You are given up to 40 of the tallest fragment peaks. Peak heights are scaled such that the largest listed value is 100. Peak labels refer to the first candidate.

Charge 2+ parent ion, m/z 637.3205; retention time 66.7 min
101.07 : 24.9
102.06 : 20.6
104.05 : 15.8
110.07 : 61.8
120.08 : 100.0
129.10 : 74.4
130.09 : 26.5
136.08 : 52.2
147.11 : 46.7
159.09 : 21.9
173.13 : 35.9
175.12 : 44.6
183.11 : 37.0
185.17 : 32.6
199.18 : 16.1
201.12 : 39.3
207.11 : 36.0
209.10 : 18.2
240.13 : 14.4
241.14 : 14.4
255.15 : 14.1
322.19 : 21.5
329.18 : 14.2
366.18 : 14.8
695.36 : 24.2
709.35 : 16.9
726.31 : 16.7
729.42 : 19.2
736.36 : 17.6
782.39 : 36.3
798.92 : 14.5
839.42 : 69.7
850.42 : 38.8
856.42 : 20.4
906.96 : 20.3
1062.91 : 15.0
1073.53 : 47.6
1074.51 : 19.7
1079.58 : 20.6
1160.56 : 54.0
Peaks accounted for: imm. E = 102.06, imm. M = 104.05, imm. F = 120.08, a2 = 173.13, y1 = 175.12, b2-H2O = 183.11, b2 = 201.12, y2 = 322.19, y5 = 695.36, y6 = 782.39, y7 = 839.42, y9 = 1073.53, y10 = 1160.56
Putative peptide: ISSFGSLMEFR [0.99]
Modified residues: none
Intensity explained: 44%
Bonds covered: 7 of 10
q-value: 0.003
Source protein: Small ribosomal subunit protein mS43 (MRP1, P10662)
Position in protein: 143-153
Protein's organism: Saccharomyces cerevisiae
Observed mass: 1272.626 Da
Stretches of unproven order: S3-F4, L7-E9

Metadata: The sample is from Saccharomyces cerevisiae. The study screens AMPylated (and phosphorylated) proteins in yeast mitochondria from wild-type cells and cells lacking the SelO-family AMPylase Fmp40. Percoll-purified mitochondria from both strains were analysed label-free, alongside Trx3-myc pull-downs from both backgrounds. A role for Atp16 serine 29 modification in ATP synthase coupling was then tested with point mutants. The sample: material: mitochondria; genotype: wild type; method: Orbitrap Exploris 480, DDA positive mode. Digestion protease: trypsin. Peptides were fragmented with HCD.